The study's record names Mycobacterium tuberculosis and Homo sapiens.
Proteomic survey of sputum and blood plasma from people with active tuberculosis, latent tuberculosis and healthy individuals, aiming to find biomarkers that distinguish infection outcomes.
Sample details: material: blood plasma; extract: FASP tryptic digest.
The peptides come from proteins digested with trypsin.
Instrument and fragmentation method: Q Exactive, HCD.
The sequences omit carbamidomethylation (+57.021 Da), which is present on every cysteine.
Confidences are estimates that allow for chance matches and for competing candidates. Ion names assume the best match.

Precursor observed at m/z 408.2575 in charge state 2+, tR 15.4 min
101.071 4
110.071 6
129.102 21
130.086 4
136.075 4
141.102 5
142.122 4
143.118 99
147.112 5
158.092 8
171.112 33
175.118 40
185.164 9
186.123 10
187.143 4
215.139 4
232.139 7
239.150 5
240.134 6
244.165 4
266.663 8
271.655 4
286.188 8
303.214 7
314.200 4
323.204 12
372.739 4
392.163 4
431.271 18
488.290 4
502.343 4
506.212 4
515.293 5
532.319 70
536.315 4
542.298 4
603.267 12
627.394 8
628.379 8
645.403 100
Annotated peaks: 175.118 -> y1, 303.214 -> y2, 431.271 -> y3, 532.319 -> y4, 266.663 -> y4++, 645.403 -> y5, 323.204 -> y5++, 372.739 -> y6++, 171.112 -> b2, 158.092 -> y1-NH3, 286.188 -> y2-NH3, 515.293 -> y4-NH3, 627.394 -> y5-H2O, 628.379 -> y5-NH3, 314.200 -> y5-H2O++, 143.118 -> a2, 187.143 -> internal LT-CO, 215.139 -> internal LT, 101.071 -> imm. Q
Sequence: AVLTQKR
ID confidence: 99%
Mods: none | Elemental formula: C35H66N12O10 | Calculated monoisotopic mass: 814.5025 Da | From protein: CD5 antigen-like (CD5L, O43866) | Taxon: Homo sapiens | Observed mass: 814.500 Da | Order not shown by the fragments: none